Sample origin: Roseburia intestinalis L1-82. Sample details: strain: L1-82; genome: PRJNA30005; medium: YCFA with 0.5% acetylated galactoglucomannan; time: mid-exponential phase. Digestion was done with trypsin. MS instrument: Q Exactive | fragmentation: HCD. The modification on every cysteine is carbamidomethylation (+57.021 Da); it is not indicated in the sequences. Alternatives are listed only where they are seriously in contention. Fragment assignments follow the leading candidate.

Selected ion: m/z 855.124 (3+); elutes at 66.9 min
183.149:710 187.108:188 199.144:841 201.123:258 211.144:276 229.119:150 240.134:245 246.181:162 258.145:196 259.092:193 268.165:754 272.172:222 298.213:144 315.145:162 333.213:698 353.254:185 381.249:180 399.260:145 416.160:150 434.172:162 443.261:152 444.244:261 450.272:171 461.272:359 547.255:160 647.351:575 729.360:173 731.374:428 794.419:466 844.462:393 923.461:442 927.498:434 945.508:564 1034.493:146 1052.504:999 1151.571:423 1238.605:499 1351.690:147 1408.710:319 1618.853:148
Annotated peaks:
  246.181 y2 +VK
  333.213 y3 +S
  461.272 y4 +Q
  647.351 y5 +W
  794.419 y6 +F
  923.461 y7 +E
  1052.504 y8 +E
  1151.571 y9 +V
  1238.605 y10 +S
  1351.690 y11 +L
  1408.710 y12 +G
  1618.853 y14 +PI
  199.144 b2 +VV
  298.213 b3 +V
  399.260 b4 +T
  731.374 b8
  844.462 b9 +I
  945.508 b10 +T
  443.261 y4-H2O
  444.244 y4-NH3
  1034.493 y8-H2O
  381.249 b4-H2O
  927.498 b10-H2O
  183.149 PI-CO internal
  187.108 SV internal
  201.123 VT internal
  211.144 PI internal
  229.119 VE internal
  240.134 VTG-H2O internal
  258.145 VTG internal
  259.092 EE internal
  268.165 PIG internal
  315.145 WQ internal
Sequence: VVVTGM[+15.9949]GAITPIGLSVEEFWQSVK (99%)
Modified residues: oxidation on M6
Elemental formula: C117H187N27O35S
Intensity explained: 91%
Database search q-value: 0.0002
Protein match: 3-oxoacyl-[acyl-carrier-protein] synthase 2 (fabF, A0AAQ2Z629)
Residues: 5-28
Stretches of unproven order: G5-A8, P11-I12, V23-K24